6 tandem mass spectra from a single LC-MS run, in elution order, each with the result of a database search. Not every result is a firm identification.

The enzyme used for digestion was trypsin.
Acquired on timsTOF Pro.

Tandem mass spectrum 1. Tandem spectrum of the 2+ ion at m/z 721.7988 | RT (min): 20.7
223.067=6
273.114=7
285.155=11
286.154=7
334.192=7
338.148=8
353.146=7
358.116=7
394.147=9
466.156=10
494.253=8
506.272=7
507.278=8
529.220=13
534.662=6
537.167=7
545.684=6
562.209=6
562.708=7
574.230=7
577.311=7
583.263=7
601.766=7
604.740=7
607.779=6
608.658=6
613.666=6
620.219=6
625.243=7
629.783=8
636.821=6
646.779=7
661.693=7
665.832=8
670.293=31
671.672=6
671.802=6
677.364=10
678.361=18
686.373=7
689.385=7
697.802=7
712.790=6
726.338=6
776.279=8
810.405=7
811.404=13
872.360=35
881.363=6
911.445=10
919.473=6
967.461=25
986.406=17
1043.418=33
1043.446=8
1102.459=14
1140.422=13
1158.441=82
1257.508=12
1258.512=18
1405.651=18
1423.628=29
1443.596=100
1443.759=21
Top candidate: NAVDGNSDSNYMR
Chance of being right: 0.99
Backbone bonds with an ion: 7 of 12; Residues whose order the peaks leave open: N1-A2, S7-D8, N10-R13
Peak identities: b3 (285.155); y4 (583.263); y5 (670.293); p-18^2+ (712.790); y7 (872.360); y8 (986.406); y9 (1043.418); y10-18 (1140.422); y10 (1158.441); y11 (1257.508); y11 M+1 (1258.512)

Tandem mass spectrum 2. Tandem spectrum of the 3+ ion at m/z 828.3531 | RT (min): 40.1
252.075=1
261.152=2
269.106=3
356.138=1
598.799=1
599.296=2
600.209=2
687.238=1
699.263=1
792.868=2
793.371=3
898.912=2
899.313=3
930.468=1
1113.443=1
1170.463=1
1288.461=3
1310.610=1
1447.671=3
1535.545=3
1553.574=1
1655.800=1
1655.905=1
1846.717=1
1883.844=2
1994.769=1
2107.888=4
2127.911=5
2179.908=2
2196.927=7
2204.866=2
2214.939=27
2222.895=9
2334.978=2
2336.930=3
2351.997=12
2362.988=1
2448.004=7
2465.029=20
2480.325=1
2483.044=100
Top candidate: MHSEDSPDHHDHQFFFLDNK
Chance of being right: 0.99
Backbone bonds with an ion: 13 of 19; Residues whose order the peaks leave open: E4-D5, P7-D8, H12-Q13, L17-D18
Peak identities: y2 (261.152); b2 (269.106); b3 (356.138); b5 (600.209); b6 (687.238); y12^2+ (792.868); y14^2+ (898.912); b8 (899.313); y7 (930.468); b11 (1288.461); y10 (1310.610); y11 (1447.671); b13 (1553.574); y15 (1883.844); b16 (1994.769); y17 (2127.911); y18-18 (2196.927); b18-18 (2204.866); y18 (2214.939); b18 (2222.895); y19-17 (2334.978); b19 (2336.930); y19 (2351.997); p (2483.044)

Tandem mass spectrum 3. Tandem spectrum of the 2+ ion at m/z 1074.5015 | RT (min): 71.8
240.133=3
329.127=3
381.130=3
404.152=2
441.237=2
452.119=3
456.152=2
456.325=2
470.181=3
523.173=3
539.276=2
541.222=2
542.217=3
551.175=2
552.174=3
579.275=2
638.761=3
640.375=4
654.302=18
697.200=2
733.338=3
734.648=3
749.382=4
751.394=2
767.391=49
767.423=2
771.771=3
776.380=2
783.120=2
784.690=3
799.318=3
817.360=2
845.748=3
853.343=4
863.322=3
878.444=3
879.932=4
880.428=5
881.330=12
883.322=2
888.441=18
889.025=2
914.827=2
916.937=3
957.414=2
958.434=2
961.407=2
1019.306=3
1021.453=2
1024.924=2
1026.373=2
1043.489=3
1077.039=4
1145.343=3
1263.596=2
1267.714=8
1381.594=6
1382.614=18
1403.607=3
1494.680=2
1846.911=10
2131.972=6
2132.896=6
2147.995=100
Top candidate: DGEAPALIPMM(+15.99)EQENYPVK
Chance of being right: 0.45
Other contenders: DGEAPALIPM(+15.99)MEQENYPVK (0.40)
Localization is not certain.
Peak identities under the best match: internal-APA (240.133); b5 (470.181); b6 (541.222); b7 (654.302); y6 (749.382); b8 (767.391); y15-17^2+ (879.932); y15-17^2+ M+1 (880.428); y15^2+ (888.441); y11 (1381.594); b13-17 (1382.614); y12 (1494.680); y16 (1846.911); p (2147.995)

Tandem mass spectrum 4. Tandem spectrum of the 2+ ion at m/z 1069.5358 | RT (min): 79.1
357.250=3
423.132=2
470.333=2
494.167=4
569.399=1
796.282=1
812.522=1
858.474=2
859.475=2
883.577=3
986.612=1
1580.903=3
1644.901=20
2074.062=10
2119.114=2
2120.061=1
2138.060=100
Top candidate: FC(+57.02)DAPGM(+15.99)IM(+15.99)VTAGSVVLPLK
Chance of being right: 0.90
Backbone bonds with an ion: 6 of 19; Residues whose order the peaks leave open: F1-D3, P5-A12, G13-V15, P18-K20
Peak identities: y3 (357.250); b3 (423.132); y4 (470.333); b4 (494.167); y5 (569.399); y8 (812.522); y17^2+ (858.474); y16-64 (1580.903); y16 (1644.901); p (2138.060)

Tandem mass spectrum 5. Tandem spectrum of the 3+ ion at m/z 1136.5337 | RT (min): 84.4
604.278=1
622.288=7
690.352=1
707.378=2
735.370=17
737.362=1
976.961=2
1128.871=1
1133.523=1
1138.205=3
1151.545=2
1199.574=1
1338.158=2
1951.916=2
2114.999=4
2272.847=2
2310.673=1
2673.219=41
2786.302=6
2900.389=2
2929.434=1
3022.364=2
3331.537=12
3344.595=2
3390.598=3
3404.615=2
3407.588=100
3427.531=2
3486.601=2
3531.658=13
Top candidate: M(+15.99)VFDLLPM(+15.99)QSVYPYSVEDKPEC(+57.02)ISFQPR
Chance of being right: 0.60
Peak identities: b5-18 (604.278); b5 (622.288); a6 (707.378); b6 (735.370); y16 (1951.916); y22 (2673.219); y23 (2786.302); p (3407.588)

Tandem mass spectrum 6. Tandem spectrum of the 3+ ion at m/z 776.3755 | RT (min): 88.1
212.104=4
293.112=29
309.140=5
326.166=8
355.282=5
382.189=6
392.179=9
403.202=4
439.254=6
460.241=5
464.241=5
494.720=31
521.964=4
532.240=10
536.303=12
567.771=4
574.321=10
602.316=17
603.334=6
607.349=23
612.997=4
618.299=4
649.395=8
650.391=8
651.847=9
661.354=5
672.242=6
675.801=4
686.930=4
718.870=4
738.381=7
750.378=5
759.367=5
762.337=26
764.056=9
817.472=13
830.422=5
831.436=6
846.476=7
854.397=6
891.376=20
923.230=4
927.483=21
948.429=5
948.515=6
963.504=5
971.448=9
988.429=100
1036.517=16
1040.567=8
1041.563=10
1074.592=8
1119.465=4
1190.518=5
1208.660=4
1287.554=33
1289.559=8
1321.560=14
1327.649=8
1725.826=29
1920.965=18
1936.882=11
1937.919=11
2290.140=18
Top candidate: YEVPIPLDLPAMPETEENNR
Chance of being right: 0.99
Backbone bonds with an ion: 12 of 19; Residues whose order the peaks leave open: Y1-E2, P4-I5, P6-D8, T15-E16, N18-R20
Peak identities: b2 (293.112); b3 (392.179); y3 (403.202); internal-EVPI (439.254); y8^2+ (494.720); y4 (532.240); internal-PIPLD (536.303); a5 (574.321); b5 (602.316); y6 (762.337); y15-18^2+ (854.397); y7 (891.376); b8 (927.483); y8 (988.429); b9 (1040.567); b9 M+1 (1041.563); y9 (1119.465); y10 (1190.518); b11 (1208.660); y11 (1287.554); y15 (1725.826)